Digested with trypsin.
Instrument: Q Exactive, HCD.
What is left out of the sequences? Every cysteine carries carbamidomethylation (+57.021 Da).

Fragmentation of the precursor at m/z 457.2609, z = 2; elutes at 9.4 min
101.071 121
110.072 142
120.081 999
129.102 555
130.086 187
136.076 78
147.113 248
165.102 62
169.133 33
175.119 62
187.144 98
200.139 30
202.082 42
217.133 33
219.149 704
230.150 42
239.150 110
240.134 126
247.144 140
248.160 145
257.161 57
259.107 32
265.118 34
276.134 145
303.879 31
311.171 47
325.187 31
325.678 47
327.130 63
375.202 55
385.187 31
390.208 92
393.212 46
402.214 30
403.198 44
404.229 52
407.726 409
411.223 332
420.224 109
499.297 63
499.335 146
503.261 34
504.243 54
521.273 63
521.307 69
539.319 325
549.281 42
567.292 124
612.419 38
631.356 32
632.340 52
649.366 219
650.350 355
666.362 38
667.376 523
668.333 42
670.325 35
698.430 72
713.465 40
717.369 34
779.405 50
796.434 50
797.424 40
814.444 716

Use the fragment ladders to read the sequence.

The precursor m/z of 457.2609 at charge 2+ translates to a neutral mass of 912.507 Da.

With water plus a proton (19.018) as the starting point, the y ladder from the C-terminus reads:
y1 147.113: +128.095 = K
y2 248.160: +101.047 = T
y3 411.223: +163.063 = Y
y4 539.319: +128.096 = K
y5 667.376: +128.057 = Q
y6 814.444: +147.068 = F
From the last y ion up to MH+: 99.07 = V

b series from the N-terminal end, starting value H+ (1.007):
b2 247.144: +246.137 = a gap, perhaps F + V
b3 375.202: +128.058 = Q
b5 666.362: +291.160 = a gap, perhaps K + Y
Delta mass, final b ion to full peptide (MH+ minus water): 229.14 = a gap, perhaps K + T

The sequence assigned to this spectrum is VFQKYTK, and its computed mass is 912.507 Da.

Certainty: secure, 99%
Fragment assignments:
ion	m/z
Q immonium	101.07
F immonium	120.08
y(1)-H2O	129.10
y(1)-NH3	130.09
Y immonium	136.08
y(1)	147.11
a(2)	219.15
y(2)-H2O	230.15
b(2)	247.14
y(2)	248.16
internal-QK	257.16
internal-YT	265.12
internal-FQ	276.13
y(5)-H2O++	325.19
y(5)-NH3++	325.68
b(3)	375.20
y(3)-H2O	393.21
internal-FQK	404.23
y(6)++	407.73
y(3)	411.22
internal-QKY	420.22
internal-QKYT	521.27
y(4)-H2O	521.31
y(4)	539.32
internal-FQKY	567.29
y(5)-H2O	649.37
y(5)-NH3	650.35
b(5)	666.36
y(5)	667.38
y(6)-H2O	796.43
y(6)-NH3	797.42
y(6)	814.44